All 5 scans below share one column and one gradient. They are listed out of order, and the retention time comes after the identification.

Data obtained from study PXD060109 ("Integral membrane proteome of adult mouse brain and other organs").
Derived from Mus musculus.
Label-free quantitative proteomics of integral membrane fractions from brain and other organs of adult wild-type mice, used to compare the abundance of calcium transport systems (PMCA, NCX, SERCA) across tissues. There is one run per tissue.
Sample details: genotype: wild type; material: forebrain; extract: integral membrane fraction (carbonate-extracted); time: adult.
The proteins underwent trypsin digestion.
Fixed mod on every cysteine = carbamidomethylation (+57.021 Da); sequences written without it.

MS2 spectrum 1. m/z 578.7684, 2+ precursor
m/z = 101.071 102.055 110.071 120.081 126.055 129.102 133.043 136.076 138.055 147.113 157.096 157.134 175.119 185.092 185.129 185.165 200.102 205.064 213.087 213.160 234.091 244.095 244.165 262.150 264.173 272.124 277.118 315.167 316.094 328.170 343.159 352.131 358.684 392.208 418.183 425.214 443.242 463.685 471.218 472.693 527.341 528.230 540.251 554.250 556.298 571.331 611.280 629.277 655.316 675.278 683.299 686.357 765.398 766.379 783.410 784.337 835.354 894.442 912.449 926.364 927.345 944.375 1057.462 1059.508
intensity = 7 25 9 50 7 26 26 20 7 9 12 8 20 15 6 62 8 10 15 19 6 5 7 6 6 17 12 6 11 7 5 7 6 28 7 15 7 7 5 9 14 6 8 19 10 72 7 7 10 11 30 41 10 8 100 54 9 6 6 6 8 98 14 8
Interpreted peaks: [(102.055, "imm. E"), (133.043, "imm. C(cam)"), (136.076, "imm. Y"), (175.119, "y1"), (185.165, "a2"), (213.160, "b2"), (262.150, "y2"), (425.214, "y3"), (463.685, "y7-H2O²⁺"), (472.693, "y7²⁺"), (683.299, "y5"), (926.364, "y7-H2O"), (927.345, "y7-NH3"), (944.375, "y7"), (1057.462, "y8")]
Proposed peptides:
* VLCTEEYSR - 0.99
Looks chimeric with: VGDAQGM(+15.99)FEPDGGGRPK, 3+, precursor 578.60. Ions: y1 147.113, b2 157.096, y2 244.165, b3 272.124, b4 343.159, b5 471.218, y6 571.331, b7 675.278, y7 686.357, y8 783.410, y9 912.449
Recorded at 46.5 min

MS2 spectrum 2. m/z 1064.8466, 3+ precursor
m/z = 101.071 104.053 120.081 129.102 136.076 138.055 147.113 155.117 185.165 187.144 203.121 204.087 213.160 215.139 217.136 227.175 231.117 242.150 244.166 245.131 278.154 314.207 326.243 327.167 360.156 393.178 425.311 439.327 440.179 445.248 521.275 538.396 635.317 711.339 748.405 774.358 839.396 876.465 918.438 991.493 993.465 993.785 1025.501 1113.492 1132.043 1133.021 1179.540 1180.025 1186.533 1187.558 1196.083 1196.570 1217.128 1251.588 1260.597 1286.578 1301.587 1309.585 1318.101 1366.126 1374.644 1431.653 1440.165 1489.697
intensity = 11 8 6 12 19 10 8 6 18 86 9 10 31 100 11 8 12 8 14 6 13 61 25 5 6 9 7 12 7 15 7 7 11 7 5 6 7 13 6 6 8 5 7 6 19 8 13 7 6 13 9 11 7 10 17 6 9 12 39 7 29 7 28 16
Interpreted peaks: [(101.071, "imm. Q"), (104.053, "imm. M"), (129.102, "y1-H2O"), (147.113, "y1"), (187.144, "a2"), (203.121, "internal-VM-CO"), (215.139, "b2"), (217.136, "internal-ML-CO"), (231.117, "internal-VM"), (242.150, "internal-QL"), (245.131, "internal-ML"), (278.154, "y2"), (314.207, "b3"), (393.178, "y3"), (445.248, "b4"), (521.275, "y4"), (635.317, "y5"), (748.405, "y6"), (876.465, "y7"), (918.438, "y15²⁺"), (991.493, "y8"), (993.465, "y25³⁺"), (1132.043, "y19²⁺"), (1179.540, "y10"), (1187.558, "y20-NH3²⁺"), (1251.588, "y21-H2O²⁺"), (1260.597, "y21²⁺"), (1309.585, "y22-NH3²⁺"), (1318.101, "y22²⁺"), (1366.126, "y23-NH3²⁺"), (1374.644, "y23²⁺"), (1431.653, "y24-NH3²⁺"), (1440.165, "y24²⁺"), (1489.697, "y25²⁺")]
Proposed peptides:
* TLVMLDEQGEQLERIEEGMDQINKDMK - 0.99
Looks chimeric with: VIILVNTPTQYSIMIQNVDVYDEGPYTCSVQTDNHPK, 4+, precursor 1063.77. Ions: b2 213.160, y2 244.166, b3 326.243, b4 439.327, b5 538.396, y6 711.339, y7 839.396, y9 1025.501, y11 1286.578
Recorded at 133.5 min

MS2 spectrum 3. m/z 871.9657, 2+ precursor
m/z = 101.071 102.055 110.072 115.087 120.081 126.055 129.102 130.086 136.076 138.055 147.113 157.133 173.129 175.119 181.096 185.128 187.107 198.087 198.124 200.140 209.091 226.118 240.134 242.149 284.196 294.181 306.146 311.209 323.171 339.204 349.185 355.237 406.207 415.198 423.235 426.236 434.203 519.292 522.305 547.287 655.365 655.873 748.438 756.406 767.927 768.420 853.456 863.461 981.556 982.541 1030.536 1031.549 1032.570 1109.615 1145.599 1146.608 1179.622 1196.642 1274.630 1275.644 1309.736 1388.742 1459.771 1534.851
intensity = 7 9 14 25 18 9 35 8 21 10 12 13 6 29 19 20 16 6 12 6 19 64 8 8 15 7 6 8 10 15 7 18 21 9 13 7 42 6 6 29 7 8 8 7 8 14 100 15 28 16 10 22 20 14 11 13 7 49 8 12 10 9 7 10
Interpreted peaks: [(101.071, "imm. Q"), (120.081, "imm. F"), (175.119, "y1"), (181.096, "a2"), (198.124, "internal-PQ-CO"), (209.091, "b2"), (226.118, "internal-PQ"), (242.149, "internal-QL"), (306.146, "b3"), (323.171, "internal-PPQ"), (339.204, "internal-PQL"), (406.207, "y3-NH3"), (423.235, "y3"), (426.236, "internal-PQLS"), (434.203, "b4"), (519.292, "a5"), (522.305, "y4"), (547.287, "b5"), (655.365, "y11²⁺"), (655.873, "y11²⁺ isotope"), (756.406, "y6"), (767.927, "y13²⁺"), (853.456, "y7"), (863.461, "precursor-NH3²⁺"), (981.556, "y8"), (1109.615, "y9"), (1179.622, "y10-NH3"), (1196.642, "y10"), (1309.736, "y11"), (1534.851, "y13")]
Proposed peptides:
* (-17.03)-QPPQLSQKPSFVTFR - 0.99
Recorded at 102.8 min

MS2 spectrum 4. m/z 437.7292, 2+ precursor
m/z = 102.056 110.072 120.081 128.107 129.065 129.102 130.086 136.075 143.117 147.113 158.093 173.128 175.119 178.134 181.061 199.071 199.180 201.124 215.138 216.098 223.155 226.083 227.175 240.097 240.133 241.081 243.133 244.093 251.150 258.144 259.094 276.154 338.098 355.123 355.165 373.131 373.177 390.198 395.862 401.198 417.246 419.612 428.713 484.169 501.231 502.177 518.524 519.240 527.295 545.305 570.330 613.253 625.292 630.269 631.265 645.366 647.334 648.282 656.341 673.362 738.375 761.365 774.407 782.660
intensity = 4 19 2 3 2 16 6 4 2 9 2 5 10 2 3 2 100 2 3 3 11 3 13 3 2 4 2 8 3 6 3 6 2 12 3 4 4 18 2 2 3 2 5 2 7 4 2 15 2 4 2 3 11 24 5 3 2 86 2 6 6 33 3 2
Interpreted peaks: [(102.056, "imm. E"), (129.102, "y1-H2O"), (130.086, "y1-NH3"), (147.113, "y1"), (199.180, "a2"), (215.138, "internal-IE-CO"), (216.098, "internal-EN-CO"), (226.083, "internal-EN-H2O"), (227.175, "b2"), (241.081, "internal-EE-H2O"), (243.133, "internal-IE"), (244.093, "internal-EN"), (258.144, "y2-H2O"), (259.094, "internal-EE"), (276.154, "y2"), (390.198, "y3"), (501.231, "y4-H2O"), (502.177, "internal-EENE"), (519.240, "y4"), (630.269, "y5-H2O"), (648.282, "y5"), (761.365, "y6")]
Proposed peptides:
* LIEENEK - 0.99
Recorded at 26.4 min

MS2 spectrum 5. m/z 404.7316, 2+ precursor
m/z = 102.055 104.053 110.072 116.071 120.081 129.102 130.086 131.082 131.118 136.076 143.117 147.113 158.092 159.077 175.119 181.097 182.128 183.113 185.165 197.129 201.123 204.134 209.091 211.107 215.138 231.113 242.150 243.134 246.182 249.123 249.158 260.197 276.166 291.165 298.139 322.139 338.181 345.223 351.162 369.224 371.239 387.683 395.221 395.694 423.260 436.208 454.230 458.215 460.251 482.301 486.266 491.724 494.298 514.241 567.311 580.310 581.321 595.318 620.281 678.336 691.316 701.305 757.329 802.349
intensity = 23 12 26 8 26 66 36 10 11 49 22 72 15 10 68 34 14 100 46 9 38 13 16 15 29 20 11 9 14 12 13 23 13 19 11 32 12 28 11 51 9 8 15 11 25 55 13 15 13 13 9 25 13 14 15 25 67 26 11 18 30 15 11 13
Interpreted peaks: [(129.102, "y1-H2O"), (130.086, "y1-NH3"), (136.076, "imm. Y"), (147.113, "y1"), (204.134, "y2"), (242.150, "b2"), (291.165, "y3"), (454.230, "y4"), (567.311, "y5")]
Proposed peptides:
* IQIYSGK - 0.98
Recorded at 47.8 min